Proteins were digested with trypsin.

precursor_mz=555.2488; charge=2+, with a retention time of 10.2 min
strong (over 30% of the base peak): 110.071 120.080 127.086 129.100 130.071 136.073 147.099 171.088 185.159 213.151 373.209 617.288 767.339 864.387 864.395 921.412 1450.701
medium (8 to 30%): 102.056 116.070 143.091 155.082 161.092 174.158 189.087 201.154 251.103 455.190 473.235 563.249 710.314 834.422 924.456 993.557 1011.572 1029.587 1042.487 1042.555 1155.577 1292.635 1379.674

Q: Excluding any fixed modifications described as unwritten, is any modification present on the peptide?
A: Negative.

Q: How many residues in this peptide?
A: The peptide has 11 residues.

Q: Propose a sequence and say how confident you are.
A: STGPGFSCPEK
Confidence: 99%
Other candidates: none found

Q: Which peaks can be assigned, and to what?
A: y3 = 373.209 | y5 = 563.249 | y6 = 710.314 | y7 = 767.339 | y8 = 864.395 | y9 = 921.412 | b2 = 189.087 | a2 = 161.092 | imm. E = 102.056 | imm. F = 120.080

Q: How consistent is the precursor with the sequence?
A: Error -2.6 ppm vs. calculated m/z 555.2502.

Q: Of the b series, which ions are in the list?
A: b2.